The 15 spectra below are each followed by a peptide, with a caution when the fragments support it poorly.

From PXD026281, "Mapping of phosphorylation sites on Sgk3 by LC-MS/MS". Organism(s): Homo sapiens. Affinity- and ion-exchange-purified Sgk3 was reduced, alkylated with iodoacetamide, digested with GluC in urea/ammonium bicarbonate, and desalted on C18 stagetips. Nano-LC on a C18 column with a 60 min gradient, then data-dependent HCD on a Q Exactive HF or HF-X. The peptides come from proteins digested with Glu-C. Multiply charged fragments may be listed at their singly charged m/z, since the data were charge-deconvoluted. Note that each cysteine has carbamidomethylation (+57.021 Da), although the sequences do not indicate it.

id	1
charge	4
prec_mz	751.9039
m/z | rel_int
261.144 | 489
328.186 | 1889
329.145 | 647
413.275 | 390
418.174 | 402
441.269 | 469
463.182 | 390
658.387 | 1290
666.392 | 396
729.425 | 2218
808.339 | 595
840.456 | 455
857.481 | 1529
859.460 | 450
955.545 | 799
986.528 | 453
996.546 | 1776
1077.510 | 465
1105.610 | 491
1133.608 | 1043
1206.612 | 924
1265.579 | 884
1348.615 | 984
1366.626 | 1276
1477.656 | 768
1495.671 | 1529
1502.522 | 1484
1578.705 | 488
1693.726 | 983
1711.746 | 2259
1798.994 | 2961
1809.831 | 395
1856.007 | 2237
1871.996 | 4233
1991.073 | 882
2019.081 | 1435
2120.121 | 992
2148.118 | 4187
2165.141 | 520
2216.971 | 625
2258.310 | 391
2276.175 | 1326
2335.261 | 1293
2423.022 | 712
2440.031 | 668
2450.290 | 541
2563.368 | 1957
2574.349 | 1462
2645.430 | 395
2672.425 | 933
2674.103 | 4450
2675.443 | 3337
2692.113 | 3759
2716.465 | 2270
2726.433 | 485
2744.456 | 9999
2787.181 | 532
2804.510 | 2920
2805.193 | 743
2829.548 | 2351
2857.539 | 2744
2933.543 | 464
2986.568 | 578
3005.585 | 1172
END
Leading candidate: AEQLLDRGIHPIRIADGYEQAARVAIE (99%)
From protein: T-complex protein 1 subunit epsilon (CCT5, P48643)
Ion assignments: 261.144 y2; 329.145 b3; 658.387 y6; 666.392 internal-PIRIAD; 729.425 y7; 840.456 y8-NH3; 857.481 y8; 986.528 y9; 996.546 b9; 1105.610 a10; 1133.608 b10; 1206.612 y11; 1798.994 b16; 1856.007 b17; 1871.996 y17; 1991.073 a18; 2019.081 b18; 2120.121 a19; 2148.118 b19; 2276.175 b20; 2335.261 y21; 2450.290 y22; 2563.368 y23; 2574.349 b23; 2716.465 a25; 2726.433 b25-H2O; 2744.456 b25; 2804.510 y25; 2829.548 a26; 2857.539 b26; 2933.543 y26

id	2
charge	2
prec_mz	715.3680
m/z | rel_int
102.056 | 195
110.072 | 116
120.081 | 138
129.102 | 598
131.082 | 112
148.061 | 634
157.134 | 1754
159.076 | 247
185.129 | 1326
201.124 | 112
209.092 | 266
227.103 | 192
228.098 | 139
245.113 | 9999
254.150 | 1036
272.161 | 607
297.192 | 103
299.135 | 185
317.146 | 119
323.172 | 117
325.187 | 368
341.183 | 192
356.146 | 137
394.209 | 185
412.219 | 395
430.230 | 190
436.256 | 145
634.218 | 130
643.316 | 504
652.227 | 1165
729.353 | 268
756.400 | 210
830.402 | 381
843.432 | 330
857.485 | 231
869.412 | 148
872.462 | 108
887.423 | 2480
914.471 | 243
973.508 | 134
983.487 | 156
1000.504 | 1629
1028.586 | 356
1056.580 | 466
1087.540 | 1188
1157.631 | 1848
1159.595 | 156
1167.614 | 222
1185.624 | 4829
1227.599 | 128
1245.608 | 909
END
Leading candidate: ALSASLGTRQAEPE (99%)
From protein: Calpastatin (CAST, P20810)
Ion assignments: 102.056 E immonium; 131.082 internal-SA-CO; 148.061 y1; 157.134 a2; 159.076 internal-SA; 185.129 b2; 201.124 internal-LS; 227.103 y2-H2O; 245.113 y2; 254.150 b3-H2O; 272.161 b3; 325.187 b4-H2O; 356.146 y3-H2O; 412.219 b5-H2O; 430.230 b5; 729.353 y6; 830.402 y7; 857.485 b9; 869.412 y8-H2O; 887.423 y8; 983.487 y9-NH3; 1000.504 y9; 1028.586 a11; 1056.580 b11; 1087.540 y10; 1157.631 a12; 1167.614 b12-H2O; 1185.624 b12; 1227.599 y12-H2O; 1245.608 y12

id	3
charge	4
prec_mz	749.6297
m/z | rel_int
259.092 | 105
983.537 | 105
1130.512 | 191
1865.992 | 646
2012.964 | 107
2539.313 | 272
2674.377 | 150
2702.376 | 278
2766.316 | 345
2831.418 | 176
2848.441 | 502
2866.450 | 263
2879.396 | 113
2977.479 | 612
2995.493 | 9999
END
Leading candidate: VLSQRQRDELNRAIADYLRSNGYEE (60%)
Ion assignments: 259.092 y2-H2O; 983.537 b8; 1130.512 y9; 1865.992 b16; 2012.964 y17; 2539.313 b22-NH3; 2702.376 b23-NH3; 2766.316 y23-NH3; 2831.418 b24-NH3; 2848.441 b24; 2879.396 y24-NH3; 2995.493 prec

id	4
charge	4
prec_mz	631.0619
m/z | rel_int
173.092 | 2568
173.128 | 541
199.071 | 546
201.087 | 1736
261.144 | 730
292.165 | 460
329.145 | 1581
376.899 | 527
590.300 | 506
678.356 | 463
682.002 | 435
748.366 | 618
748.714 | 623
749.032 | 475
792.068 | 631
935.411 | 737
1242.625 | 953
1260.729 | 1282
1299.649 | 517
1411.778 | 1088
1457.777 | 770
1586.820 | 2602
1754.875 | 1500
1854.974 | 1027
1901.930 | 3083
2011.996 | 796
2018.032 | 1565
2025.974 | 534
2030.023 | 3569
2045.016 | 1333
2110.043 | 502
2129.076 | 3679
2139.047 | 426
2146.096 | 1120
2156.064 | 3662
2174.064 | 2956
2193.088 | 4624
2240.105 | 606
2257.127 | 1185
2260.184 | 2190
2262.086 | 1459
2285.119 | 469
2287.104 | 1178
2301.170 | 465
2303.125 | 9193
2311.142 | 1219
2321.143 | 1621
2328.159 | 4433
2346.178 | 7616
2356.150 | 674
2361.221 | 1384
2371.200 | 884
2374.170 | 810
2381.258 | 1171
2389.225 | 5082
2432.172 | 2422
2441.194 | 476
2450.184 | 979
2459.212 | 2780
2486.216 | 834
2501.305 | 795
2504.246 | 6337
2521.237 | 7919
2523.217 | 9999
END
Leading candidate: AEQYKAEDEAQRDRVAAKNSLE (90%)
From protein: Heat shock 70 kDa protein 6 (HSPA6, P17066)
Ion assignments: 173.092 a2; 201.087 b2; 261.144 y2; 329.145 b3; 792.068 b21^3; 935.411 b8; 1457.777 y13; 1586.820 y14; 1901.930 y17; 2011.996 y18-H2O; 2030.023 y18; 2156.064 b19-H2O; 2174.064 b19; 2193.088 y19; 2303.125 y20-H2O; 2321.143 y20; 2346.178 a21; 2356.150 b21-H2O; 2374.170 b21; 2432.172 y21-H2O; 2450.184 y21; 2521.237 prec

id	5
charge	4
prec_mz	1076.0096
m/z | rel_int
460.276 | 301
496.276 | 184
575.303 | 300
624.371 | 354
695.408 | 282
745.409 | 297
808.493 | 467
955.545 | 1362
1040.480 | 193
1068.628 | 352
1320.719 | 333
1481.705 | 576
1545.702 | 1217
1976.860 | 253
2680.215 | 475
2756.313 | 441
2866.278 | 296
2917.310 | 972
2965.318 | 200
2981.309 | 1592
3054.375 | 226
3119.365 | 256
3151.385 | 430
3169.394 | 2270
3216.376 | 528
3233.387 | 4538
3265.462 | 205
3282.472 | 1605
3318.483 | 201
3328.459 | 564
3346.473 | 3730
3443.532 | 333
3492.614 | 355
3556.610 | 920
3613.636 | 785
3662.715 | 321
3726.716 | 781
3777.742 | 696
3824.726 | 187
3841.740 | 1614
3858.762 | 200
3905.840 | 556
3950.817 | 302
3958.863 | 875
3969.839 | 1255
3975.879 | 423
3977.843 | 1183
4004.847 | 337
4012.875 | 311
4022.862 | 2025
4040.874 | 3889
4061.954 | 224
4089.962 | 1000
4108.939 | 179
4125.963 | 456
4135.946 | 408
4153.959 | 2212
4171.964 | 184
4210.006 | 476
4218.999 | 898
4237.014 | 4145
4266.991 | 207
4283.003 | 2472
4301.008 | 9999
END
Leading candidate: IHLEGRCGGRM[+15.9949]FDCRDVAFTVGEGEDHDIPIGIDKALE (90%)
From protein: Peptidyl-prolyl cis-trans isomerase FKBP5 (FKBP5, Q13451)
Ion assignments: 460.276 y4; 496.276 internal-PIGID; 575.303 y5; 624.371 internal-PIGIDK; 745.409 y7; 955.545 y9; 1068.628 y10; 1320.719 y12; 1481.705 b13-CH4SO; 1545.702 b13; 1976.860 b16; 2680.215 b23; 2756.313 y25; 2866.278 b25; 2917.310 b26-CH4SO; 2981.309 b26; 3054.375 b27-CH4SO; 3169.394 b28-CH4SO; 3216.376 b28-NH3; 3233.387 b28; 3282.472 b29-CH4SO; 3318.483 a29; 3328.459 b29-H2O; 3346.473 b29; 3443.532 b30; 3492.614 b31-CH4SO; 3556.610 b31; 3613.636 b32; 3662.715 b33-CH4SO; 3726.716 b33; 3777.742 b34-CH4SO; 3824.726 b34-NH3; 3841.740 b34; 3905.840 b35-CH4SO; 3969.839 b35; 4012.875 a36; 4022.862 b36-H2O; 4040.874 b36; 4089.962 b37-CH4SO; 4125.963 a37; 4135.946 b37-H2O; 4153.959 b37; 4301.008 prec

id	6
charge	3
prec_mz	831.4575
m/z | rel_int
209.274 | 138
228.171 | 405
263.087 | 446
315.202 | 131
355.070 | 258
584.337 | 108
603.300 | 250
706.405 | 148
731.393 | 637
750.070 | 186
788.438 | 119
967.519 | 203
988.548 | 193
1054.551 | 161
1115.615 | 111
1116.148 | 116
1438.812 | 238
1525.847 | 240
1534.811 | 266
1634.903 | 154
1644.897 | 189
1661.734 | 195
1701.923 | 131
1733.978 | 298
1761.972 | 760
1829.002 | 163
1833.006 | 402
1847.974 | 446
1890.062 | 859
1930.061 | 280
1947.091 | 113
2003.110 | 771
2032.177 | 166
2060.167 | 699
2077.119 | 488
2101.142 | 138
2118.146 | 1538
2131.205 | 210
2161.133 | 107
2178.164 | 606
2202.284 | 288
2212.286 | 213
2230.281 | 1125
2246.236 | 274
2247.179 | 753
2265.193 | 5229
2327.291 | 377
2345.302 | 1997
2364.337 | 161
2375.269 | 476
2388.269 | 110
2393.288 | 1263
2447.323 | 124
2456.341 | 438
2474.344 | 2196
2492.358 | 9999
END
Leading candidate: VKSTTKTQRIASHSHVKGLGLDE (99%)
From protein: RuvB-like 1 (RUVBL1, Q9Y265)
Ion assignments: 228.171 b2; 263.087 y2; 315.202 b3; 603.300 y6; 731.393 y7; 967.519 y9; 1054.551 y10; 1438.812 b13; 1525.847 b14; 1644.897 b15-H2O; 1733.978 a16; 1761.972 b16; 1847.974 y17; 1890.062 b17; 1930.061 b18-NH3; 1947.091 b18; 2032.177 a19; 2060.167 b19; 2077.119 y19; 2161.133 y20-NH3; 2178.164 y20; 2202.284 a21; 2230.281 b21; 2247.179 y21-H2O; 2265.193 y21; 2327.291 b22-H2O; 2345.302 b22; 2375.269 y22-H2O; 2393.288 y22; 2492.358 prec

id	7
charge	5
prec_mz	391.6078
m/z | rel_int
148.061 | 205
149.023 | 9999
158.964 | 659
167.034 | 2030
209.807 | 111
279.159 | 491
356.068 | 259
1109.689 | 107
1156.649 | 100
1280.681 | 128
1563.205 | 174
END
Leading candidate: REKKAGSGKNDHAEKVAE (60%)
Ion assignments: 148.061 y1

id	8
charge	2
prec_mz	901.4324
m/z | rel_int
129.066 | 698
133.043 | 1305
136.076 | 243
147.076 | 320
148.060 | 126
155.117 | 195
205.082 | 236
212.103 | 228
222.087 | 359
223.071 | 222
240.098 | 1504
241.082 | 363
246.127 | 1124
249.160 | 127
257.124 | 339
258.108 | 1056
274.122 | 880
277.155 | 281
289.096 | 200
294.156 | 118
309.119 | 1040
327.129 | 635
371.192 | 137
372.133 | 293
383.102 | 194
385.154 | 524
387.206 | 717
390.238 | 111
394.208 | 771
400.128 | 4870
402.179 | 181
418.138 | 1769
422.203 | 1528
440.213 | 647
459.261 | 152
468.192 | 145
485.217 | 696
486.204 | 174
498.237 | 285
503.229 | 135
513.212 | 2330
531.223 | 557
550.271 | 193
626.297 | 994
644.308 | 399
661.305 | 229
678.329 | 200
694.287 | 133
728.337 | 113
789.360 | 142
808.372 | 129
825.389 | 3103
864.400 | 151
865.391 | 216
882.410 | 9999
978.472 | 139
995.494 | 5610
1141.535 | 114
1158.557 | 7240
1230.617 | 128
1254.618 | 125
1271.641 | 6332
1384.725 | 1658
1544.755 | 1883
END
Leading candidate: EQCILYLGPRYGFGE (99%)
From protein: Peptidyl-prolyl cis-trans isomerase FKBP5 (FKBP5, Q13451)
Ion assignments: 133.043 C(cam) immonium; 136.076 Y immonium; 148.060 y1; 205.082 y2; 240.098 b2-H2O; 241.082 b2-NH3; 246.127 internal-CI-CO; 249.160 internal-LY-CO; 258.108 b2; 274.122 internal-CI; 277.155 internal-LY; 289.096 internal-QC; 387.206 internal-CIL; 390.238 internal-ILY; 400.128 b3-H2O; 402.179 internal-QCI; 418.138 b3; 503.229 a4; 513.212 b4-H2O; 531.223 b4; 550.271 internal-CILY; 626.297 b5-H2O; 644.308 b5; 728.337 y6; 789.360 b6-H2O; 825.389 y7; 864.400 y8-H2O; 865.391 y8-NH3; 882.410 y8; 978.472 y9-NH3; 995.494 y9; 1141.535 y10-NH3; 1158.557 y10; 1254.618 y11-NH3; 1271.641 y11; 1384.725 y12; 1544.755 y13

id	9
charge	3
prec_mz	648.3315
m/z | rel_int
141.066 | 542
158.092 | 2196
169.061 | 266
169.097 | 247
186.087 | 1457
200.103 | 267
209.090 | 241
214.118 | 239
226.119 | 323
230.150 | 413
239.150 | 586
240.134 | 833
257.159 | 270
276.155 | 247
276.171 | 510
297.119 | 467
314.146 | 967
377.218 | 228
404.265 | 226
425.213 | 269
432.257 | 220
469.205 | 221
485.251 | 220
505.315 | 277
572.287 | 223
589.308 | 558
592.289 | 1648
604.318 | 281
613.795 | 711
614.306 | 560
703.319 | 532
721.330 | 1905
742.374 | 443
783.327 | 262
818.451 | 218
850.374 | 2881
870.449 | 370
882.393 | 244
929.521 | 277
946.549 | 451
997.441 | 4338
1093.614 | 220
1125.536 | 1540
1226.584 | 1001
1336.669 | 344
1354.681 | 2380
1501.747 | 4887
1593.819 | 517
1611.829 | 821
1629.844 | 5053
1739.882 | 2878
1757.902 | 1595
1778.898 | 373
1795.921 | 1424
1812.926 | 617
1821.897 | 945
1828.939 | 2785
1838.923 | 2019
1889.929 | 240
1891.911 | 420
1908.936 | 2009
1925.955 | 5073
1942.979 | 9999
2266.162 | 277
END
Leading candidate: NAQKFKTKFEECRKE (99%)
From protein: Ran-specific GTPase-activating protein (RANBP1, P43487)
Ion assignments: 158.092 a2; 169.061 b2-NH3; 186.087 b2; 200.103 internal-AQ; 230.150 internal-KT; 257.159 internal-QK; 276.155 y2; 276.171 internal-KF; 297.119 b3-NH3; 314.146 b3; 377.218 internal-FKT; 404.265 internal-KFK; 425.213 b4-NH3; 432.257 y3; 505.315 internal-KFKT; 572.287 b5-NH3; 589.308 b5; 592.289 y4; 613.795 y9^2; 703.319 y5-H2O; 721.330 y5; 742.374 y11-H2O^2; 818.451 b7; 850.374 y6; 870.449 y13-H2O^2; 929.521 b8-NH3; 946.549 b8; 997.441 y7; 1093.614 b9; 1125.536 y8; 1226.584 y9; 1336.669 y10-H2O; 1354.681 y10; 1501.747 y11; 1611.829 y12-H2O; 1629.844 y12; 1739.882 y13-H2O; 1757.902 y13; 1778.898 b14-NH3; 1795.921 b14; 1828.939 y14; 1942.979 prec

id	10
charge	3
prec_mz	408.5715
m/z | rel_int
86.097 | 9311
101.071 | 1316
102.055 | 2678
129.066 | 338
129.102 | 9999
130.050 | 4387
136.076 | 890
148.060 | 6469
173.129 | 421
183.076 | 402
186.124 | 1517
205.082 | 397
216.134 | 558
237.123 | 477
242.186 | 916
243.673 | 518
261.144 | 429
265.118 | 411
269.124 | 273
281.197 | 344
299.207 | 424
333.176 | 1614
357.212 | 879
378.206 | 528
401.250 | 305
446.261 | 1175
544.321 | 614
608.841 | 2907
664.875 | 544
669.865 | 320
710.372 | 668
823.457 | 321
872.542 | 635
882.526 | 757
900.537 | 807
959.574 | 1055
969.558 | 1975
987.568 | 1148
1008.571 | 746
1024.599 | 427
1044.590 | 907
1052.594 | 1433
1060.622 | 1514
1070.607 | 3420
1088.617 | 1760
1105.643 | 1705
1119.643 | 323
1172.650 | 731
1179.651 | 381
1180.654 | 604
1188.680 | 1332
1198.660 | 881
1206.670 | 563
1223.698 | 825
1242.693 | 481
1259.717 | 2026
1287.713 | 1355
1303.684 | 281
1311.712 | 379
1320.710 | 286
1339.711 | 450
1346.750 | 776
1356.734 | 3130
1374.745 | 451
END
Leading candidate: SKGKITYLKGE (99%)
From protein: Glutamyl endopeptidase (sspA, P0C1U8)
Ion assignments: 86.097 L/I immonium; 102.055 E immonium; 130.050 y1-H2O; 136.076 Y immonium; 148.060 y1; 205.082 y2; 216.134 b2; 299.207 internal-GKI; 333.176 y3; 401.250 b4; 446.261 y4; 710.372 y6; 823.457 y7; 1008.571 y9; 1119.643 y10-NH3; 1223.698 prec

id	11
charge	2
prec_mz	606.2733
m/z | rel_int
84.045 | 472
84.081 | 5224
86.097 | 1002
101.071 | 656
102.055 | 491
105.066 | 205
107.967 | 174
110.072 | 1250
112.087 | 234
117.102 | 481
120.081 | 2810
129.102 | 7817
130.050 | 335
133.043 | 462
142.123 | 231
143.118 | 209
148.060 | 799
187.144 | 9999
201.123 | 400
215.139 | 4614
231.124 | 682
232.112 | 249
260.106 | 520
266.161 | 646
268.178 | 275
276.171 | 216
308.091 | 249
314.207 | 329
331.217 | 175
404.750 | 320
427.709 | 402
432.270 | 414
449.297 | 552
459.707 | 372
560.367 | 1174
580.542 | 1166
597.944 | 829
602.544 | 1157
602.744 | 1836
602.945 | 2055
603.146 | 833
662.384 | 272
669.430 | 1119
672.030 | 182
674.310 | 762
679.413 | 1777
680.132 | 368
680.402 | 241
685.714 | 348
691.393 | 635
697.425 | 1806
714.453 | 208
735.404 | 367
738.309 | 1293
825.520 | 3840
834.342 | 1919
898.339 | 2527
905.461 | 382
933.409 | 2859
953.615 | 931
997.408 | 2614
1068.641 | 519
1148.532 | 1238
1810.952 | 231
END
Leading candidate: TIVCTM[+15.9949]REGE (90%)
From protein: AH receptor-interacting protein (AIP, O00170)
Ion assignments: 84.045 E-H2O immonium; 86.097 L/I immonium; 102.055 E immonium; 112.087 R-NH3 immonium; 130.050 y1-H2O; 133.043 C(cam) immonium; 148.060 y1; 187.144 a2; 215.139 b2; 314.207 b3; 674.310 y6-CH4SO; 738.309 y6; 834.342 y7-CH4SO; 898.339 y7; 933.409 y8-CH4SO; 997.408 y8

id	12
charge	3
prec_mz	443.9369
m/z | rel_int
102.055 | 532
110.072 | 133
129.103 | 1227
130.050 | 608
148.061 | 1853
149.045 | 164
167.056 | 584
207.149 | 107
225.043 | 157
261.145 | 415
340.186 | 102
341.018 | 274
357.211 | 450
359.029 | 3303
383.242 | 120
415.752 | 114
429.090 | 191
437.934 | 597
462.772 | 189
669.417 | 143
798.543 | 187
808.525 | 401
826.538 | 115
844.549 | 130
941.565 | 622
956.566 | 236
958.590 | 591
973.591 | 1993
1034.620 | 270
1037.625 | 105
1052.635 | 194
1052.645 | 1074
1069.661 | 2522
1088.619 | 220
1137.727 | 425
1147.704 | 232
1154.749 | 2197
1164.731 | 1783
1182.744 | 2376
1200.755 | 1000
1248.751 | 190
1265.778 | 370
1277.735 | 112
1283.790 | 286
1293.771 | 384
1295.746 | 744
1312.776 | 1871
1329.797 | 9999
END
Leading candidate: KIDRRSGKKLE (99%)
Ion assignments: 102.055 E immonium; 130.050 y1-H2O; 148.061 y1; 261.145 y2; 340.186 b3-NH3; 357.211 b3; 437.934 prec-H2O^3; 462.772 b8-NH3^2; 669.417 b5; 941.565 b8; 956.566 y8-NH3; 973.591 y8; 1052.635 b9-NH3; 1069.661 b9; 1088.619 y9; 1154.749 a10; 1164.731 b10-H2O; 1182.744 b10; 1329.797 prec

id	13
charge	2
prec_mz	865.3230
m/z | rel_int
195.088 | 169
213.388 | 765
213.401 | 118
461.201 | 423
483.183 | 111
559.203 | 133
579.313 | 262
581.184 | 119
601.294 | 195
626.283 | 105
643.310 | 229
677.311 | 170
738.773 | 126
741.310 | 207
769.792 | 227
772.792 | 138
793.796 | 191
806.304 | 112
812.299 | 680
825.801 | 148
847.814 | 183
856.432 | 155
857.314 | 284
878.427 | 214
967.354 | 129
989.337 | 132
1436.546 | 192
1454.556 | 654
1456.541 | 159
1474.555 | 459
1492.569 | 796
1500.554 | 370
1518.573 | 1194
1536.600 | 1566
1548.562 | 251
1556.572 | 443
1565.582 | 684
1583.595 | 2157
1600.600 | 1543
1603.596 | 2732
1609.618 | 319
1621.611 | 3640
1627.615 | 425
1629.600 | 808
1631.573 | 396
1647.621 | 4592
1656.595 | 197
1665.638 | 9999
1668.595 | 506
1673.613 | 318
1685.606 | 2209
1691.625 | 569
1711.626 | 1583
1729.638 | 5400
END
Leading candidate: none found

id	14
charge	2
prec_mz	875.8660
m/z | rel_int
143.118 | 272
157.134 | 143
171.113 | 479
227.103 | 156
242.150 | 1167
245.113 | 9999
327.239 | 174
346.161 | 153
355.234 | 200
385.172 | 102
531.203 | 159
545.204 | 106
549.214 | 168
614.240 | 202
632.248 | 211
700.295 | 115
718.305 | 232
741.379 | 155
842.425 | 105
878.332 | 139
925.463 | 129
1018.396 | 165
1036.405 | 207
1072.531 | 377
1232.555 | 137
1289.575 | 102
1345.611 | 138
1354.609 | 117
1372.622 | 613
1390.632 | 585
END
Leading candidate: GIAIS[+79.9663]DTTTTFCGTPE (20%) / GIAISDT[+79.9663]TTTFCGTPE (15%) / GIAISDTT[+79.9663]TTFCGTPE (15%) / GIAISDTTTT[+79.9663]FCGTPE (15%)
Ion assignments (first sequence): 143.118 a2; 171.113 b2; 227.103 y2-H2O; 242.150 b3; 245.113 y2; 327.239 a4; 346.161 y3; 355.234 b4; 385.172 y4-H2O; 545.204 y5-H2O; 741.379 b8-H3PO4; 842.425 b9-H3PO4

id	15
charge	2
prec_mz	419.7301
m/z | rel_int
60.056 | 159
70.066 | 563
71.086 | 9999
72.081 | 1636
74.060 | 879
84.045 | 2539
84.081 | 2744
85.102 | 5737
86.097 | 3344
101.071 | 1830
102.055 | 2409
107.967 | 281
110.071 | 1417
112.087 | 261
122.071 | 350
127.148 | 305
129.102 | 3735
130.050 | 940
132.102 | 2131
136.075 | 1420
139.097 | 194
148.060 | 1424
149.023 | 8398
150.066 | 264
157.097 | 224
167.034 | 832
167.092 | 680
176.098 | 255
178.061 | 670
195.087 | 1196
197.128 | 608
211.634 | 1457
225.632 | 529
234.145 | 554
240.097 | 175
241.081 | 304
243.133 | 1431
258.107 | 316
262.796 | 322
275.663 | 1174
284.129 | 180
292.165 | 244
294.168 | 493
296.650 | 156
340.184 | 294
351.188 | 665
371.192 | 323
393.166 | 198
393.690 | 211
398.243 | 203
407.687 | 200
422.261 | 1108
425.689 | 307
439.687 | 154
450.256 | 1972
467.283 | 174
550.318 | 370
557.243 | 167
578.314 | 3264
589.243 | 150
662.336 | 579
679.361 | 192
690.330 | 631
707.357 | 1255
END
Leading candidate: not identified